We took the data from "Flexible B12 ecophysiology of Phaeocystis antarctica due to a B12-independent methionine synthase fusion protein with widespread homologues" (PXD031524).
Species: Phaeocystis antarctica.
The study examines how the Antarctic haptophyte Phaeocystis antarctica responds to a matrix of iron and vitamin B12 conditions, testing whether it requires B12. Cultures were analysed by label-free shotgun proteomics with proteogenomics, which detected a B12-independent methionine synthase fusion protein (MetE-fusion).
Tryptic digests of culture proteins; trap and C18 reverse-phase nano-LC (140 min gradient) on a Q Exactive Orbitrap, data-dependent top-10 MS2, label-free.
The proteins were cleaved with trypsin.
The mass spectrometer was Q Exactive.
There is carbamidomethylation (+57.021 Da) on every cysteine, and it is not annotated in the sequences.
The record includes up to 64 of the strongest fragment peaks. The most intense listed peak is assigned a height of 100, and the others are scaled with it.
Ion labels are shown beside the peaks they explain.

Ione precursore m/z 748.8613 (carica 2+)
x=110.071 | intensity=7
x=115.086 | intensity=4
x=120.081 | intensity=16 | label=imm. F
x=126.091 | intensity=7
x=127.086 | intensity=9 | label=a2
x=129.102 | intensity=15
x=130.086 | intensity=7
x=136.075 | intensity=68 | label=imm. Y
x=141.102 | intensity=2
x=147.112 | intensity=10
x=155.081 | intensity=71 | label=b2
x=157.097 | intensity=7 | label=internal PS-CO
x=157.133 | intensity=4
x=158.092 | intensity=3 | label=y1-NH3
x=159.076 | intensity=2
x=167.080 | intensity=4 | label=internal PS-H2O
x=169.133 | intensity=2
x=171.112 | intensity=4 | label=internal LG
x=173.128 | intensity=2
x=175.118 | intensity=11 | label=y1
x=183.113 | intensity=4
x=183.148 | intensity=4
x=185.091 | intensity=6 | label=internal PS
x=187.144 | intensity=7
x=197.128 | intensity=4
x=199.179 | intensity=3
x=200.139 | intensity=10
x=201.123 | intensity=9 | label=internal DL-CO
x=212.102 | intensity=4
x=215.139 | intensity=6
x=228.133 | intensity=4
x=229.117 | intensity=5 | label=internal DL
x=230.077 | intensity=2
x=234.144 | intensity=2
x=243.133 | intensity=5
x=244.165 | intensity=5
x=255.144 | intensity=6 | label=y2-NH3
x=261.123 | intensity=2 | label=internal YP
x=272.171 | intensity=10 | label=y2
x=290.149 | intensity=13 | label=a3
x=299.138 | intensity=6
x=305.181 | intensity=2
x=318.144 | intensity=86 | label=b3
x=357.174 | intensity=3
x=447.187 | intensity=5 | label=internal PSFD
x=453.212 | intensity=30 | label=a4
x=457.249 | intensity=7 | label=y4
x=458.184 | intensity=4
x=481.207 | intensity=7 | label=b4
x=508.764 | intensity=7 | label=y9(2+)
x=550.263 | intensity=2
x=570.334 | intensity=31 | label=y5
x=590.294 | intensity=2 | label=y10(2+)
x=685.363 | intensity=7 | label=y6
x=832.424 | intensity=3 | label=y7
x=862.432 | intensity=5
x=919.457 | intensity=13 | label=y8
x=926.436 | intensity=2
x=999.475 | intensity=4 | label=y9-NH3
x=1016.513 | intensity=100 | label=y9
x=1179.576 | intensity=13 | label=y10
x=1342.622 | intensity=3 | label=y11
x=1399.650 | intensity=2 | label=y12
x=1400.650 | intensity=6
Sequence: PGYYPSFDLGQPR
ID confidence: high, 99%
Modifications: none
Chemical formula: C70H97N17O20
Monoisotopic mass: 1495.7096 Da
Intensity explained: 78%
Precursor neutral mass: 1495.708 Da